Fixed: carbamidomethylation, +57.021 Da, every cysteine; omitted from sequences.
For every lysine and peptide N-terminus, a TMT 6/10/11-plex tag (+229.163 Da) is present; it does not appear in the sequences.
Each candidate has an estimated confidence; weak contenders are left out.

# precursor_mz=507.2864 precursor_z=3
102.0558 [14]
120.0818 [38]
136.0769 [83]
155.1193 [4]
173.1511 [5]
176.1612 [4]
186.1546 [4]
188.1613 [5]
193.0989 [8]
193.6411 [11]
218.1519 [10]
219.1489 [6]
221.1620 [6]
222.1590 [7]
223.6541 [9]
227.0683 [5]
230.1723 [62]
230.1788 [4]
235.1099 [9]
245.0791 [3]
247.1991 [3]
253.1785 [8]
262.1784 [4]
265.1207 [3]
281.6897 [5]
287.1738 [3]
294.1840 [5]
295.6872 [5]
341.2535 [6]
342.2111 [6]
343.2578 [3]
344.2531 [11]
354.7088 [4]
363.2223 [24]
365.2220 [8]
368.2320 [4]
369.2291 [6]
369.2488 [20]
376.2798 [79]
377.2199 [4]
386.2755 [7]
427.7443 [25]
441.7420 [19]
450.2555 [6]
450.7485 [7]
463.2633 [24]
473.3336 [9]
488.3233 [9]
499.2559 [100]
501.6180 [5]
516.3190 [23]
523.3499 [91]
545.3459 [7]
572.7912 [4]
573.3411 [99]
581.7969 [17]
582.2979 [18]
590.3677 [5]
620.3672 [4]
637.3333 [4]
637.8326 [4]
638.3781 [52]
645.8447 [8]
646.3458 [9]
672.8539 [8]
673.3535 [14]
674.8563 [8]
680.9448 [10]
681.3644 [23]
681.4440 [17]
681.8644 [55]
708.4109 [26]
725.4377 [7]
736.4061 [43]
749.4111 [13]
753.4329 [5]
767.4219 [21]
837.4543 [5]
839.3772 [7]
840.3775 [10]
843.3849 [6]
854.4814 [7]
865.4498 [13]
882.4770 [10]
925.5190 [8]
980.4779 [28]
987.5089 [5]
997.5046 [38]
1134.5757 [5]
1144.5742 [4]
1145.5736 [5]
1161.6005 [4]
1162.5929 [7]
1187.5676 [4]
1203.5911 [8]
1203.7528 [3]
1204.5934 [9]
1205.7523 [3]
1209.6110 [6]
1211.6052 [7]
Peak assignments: y1 (376.2798), y2 (523.3499), y2^2 (262.1784), y3 (638.3781), y4 (767.4219), y6 (987.5089), y7 (1134.5757), b1 (386.2755), b1^2 (193.6411), b3 (590.3677), b3^2 (295.6872), b4 (753.4329), b4^2 (377.2199), b5 (882.4770), b5^2 (441.7420), b6 (997.5046), b6^2 (499.2559), b7 (1144.5742), b7^2 (572.7912), y3-H2O (620.3672), y4-H2O (749.4111), b2-NH3 (516.3190), b3-NH3 (573.3411), b3-NH3^2 (287.1738), b4-NH3 (736.4061), b5-NH3 (865.4498), b6-NH3 (980.4779), a4 (725.4377), a5 (854.4814), int ED-H2O (227.0683), int ED (245.0791), imm(E) (102.0558), imm(F) (120.0818), imm(Y) (136.0769), intact tag (230.1723), b7+i (1145.5736)
Putative peptide: RFGYEDFK
Estimated confidence: 0.99
Modified residues: only the fixed ones
Share of listed intensity explained: 61%
Backbone bonds with an ion: 7 of 7
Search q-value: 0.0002
Protein match: Carboxynorspermidine decarboxylase (Dhaf_1556, B8FP81)
Location: 365-372
Species: Desulfitobacterium hafniense
Measured neutral mass: 1518.837 Da
Order not shown by the fragments: none

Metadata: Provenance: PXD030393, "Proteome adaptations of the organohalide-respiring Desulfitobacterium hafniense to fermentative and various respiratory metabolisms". Sample source (organism): Desulfitobacterium hafniense DCB-2. Sample details: strain: DCB-2; material: cells; extract: OFF-Gel peptide fraction; fraction: 07. Proteins were digested with trypsin. Mass spectrometer Orbitrap Fusion Lumos, fragmentation HCD.